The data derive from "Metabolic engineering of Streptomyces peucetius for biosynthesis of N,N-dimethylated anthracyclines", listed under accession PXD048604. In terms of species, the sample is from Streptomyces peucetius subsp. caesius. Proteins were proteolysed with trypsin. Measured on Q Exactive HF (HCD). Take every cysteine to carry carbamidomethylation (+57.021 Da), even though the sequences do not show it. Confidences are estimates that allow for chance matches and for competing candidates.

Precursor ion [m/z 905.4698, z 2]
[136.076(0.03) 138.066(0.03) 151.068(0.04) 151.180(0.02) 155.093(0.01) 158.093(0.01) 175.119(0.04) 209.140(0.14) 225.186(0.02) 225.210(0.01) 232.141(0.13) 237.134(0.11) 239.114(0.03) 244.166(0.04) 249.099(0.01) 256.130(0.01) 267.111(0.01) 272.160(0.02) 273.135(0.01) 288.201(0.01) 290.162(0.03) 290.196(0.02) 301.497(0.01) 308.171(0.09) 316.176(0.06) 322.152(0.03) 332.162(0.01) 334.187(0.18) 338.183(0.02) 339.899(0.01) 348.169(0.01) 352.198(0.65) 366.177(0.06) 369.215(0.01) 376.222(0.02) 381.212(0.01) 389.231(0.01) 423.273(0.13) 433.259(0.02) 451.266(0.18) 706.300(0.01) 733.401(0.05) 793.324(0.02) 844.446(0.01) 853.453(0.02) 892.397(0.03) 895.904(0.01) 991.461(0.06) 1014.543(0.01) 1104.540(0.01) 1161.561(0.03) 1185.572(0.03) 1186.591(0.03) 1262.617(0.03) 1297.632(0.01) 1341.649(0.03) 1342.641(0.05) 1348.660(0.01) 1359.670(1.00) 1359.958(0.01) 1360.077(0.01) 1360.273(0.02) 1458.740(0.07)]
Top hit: ITHVPTGIVVSCQNER (50%) or LTHVPTGIVVSCQNER (50%)
Leucine and isoleucine cannot be told apart here.
Identified fragments, assuming the first:
  1359.670 y12+
  352.198 b3+
  334.187 b3-H2O+
  451.266 b4+
  209.140 internal HV-CO
  423.273 a4+
  237.134 internal HV
  1458.740 y13+
  991.461 y8+
  1342.641 y12-NH3+
  175.119 y1+
  1161.561 y10+
  892.397 y7+
  1262.617 y11+
  239.114 internal TH
  1341.649 y12-H2O+
  338.183 internal THV
  793.324 y6+
  272.160 internal TGI
  433.259 b4-H2O+
  1104.540 y9+
  158.093 y1-NH3+
  256.130 internal PTG
  706.300 y5+
  369.215 internal PTGI